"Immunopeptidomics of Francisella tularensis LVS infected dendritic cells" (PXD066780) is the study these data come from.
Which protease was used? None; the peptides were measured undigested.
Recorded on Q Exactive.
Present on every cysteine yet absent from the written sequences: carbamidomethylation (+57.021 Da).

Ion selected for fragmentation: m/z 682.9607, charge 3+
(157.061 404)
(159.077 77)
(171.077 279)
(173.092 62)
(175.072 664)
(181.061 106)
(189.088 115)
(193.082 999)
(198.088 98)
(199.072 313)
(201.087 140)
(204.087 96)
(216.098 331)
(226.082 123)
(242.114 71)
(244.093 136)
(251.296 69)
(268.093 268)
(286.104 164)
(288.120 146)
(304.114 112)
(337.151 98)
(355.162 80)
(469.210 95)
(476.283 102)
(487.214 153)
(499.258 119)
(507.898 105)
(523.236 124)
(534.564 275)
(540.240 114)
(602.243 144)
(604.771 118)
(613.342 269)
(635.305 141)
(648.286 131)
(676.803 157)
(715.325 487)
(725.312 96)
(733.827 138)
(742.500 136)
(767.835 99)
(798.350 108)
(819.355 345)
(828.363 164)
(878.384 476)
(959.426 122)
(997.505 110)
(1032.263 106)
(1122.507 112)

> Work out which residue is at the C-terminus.
Serine (S).

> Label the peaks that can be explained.
y2 = 193.082, b2 = 244.093, b4 = 487.214, b5 = 602.243, b6 = 715.325, b7 = 878.384, b10^2+ = 604.771, b11^2+ = 648.286, b12^2+ = 676.803, b13^2+ = 733.827, y2-H2O = 175.072, y3-H2O = 304.114, b2-H2O = 226.082, b3-NH3 = 355.162, b4-H2O = 469.210, b13-NH3^2+ = 725.312, b15-NH3^2+ = 819.355, a2 = 216.098, internal-SA = 159.077, internal-TS-H2O = 171.077, internal-AE-CO = 173.092, internal-TS = 189.088, internal-AE = 201.087, internal-SAE = 288.120

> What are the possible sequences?
NEKDDLYKDSSGNTSAESS
Certainty: 0.99